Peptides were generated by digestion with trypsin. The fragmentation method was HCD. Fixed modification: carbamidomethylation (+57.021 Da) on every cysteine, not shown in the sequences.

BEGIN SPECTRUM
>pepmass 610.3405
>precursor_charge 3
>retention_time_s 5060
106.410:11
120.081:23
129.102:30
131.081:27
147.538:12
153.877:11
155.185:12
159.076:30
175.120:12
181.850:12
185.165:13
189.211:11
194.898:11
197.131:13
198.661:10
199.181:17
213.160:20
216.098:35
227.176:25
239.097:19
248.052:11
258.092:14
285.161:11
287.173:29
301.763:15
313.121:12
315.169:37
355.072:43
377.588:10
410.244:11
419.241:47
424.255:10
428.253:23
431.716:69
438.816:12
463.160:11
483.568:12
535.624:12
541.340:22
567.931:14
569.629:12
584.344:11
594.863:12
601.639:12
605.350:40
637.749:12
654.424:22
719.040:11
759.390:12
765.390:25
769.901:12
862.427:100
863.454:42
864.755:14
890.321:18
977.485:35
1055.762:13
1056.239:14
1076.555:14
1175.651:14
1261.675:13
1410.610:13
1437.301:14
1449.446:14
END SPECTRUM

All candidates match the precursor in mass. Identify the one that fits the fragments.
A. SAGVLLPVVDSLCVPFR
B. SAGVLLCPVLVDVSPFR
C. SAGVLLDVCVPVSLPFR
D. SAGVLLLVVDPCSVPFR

D, peptide SAGVLLLVVDPCSVPFR.

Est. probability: 0.99
Peak identities: 862.427: y(7), 431.716: y(7)²⁺, 419.241: y(3), 605.350: y(5), 315.169: b(4), 216.098: b(3), 159.076: b(2), 287.173: a(4), 131.081: a(2), 765.390: y(6), 120.081: F immonium, 428.253: b(5), 654.424: b(7), 541.340: b(6), 175.120: y(1), 410.244: b(5)-H2O